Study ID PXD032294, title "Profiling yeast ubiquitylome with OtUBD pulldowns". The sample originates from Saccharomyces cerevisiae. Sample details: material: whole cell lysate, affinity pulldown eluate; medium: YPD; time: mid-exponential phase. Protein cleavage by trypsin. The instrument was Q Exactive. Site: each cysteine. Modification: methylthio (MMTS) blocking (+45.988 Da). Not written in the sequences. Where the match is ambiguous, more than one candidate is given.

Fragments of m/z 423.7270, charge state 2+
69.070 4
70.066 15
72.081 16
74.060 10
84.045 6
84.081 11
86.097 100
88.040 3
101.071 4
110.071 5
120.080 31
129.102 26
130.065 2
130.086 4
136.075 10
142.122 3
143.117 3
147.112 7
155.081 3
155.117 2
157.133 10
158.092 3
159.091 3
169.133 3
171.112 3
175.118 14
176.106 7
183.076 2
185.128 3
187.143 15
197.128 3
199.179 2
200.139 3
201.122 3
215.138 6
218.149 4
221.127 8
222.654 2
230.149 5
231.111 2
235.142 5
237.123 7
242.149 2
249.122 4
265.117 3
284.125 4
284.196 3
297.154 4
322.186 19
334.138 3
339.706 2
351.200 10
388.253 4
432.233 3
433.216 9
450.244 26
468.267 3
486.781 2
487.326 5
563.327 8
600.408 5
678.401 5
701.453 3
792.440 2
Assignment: [Gln->pyro-Glu]-QATLQFR
Probability: 0.99
PTMs: cyclisation to pyroglutamate on the N-terminus; Monoisotopic mass: 845.4396 Da; Precursor mass error: -0.1 ppm; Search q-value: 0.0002; Protein: UBX domain-containing protein 2 (UBX2, Q04228); Organism: Saccharomyces cerevisiae; Observed mass: 845.439 Da; Residues the ladder does not order: Q1-A2
Fragment annotation:
74.060 immonium T
84.045 a1
86.097 immonium L/I
101.071 immonium Q
120.080 immonium F
155.081 a2
158.092 y1-NH3
175.118 y1
183.076 b2
187.143 int. TL-CO
197.128 int. TL-H2O
215.138 int. TL
242.149 int. LQ
284.125 b3
322.186 y2
432.233 y3-H2O
433.216 y3-NH3
450.244 y3
563.327 y4